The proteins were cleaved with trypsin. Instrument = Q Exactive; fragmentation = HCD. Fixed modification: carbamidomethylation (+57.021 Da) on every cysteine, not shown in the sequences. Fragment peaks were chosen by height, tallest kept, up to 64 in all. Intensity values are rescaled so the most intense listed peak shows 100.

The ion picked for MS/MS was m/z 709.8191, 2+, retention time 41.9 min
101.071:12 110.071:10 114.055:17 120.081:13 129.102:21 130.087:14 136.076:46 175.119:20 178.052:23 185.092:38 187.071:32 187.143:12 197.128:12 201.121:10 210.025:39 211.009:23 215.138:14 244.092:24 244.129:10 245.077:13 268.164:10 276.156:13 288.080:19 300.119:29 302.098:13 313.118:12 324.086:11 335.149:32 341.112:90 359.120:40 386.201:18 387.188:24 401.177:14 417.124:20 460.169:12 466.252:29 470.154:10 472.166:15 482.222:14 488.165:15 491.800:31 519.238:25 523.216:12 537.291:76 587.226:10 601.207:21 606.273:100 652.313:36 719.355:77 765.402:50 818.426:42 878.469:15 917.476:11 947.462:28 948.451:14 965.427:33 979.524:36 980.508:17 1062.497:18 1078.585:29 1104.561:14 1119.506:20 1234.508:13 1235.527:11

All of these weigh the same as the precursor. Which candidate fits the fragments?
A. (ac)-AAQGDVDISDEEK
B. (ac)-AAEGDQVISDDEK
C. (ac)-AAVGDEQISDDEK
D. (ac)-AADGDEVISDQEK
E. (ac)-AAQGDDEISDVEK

D
b and y ion matches: 3 for A, 3 for B, 4 for C, 13 for D and 3 for E.

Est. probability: 99%
Peak identities: 101.07 Imm-Q | 114.06 b1 | 129.10 y1-18 | 130.09 y1-17 | 185.09 b2 | 244.09 internal ADG | 276.16 y2 | 288.08 internal DGD | 300.12 b3 | 302.10 internal GDE | 359.12 internal ADGD | 386.20 y3-18 | 387.19 y3-17 | 417.12 internal DGDE | 460.17 internal SDQE | 472.17 b5 | 519.24 y4 | 601.21 b6 | 606.27 y5 | 719.36 y6 | 818.43 y7 | 947.46 y8 | 1062.50 y9 | 1119.51 y10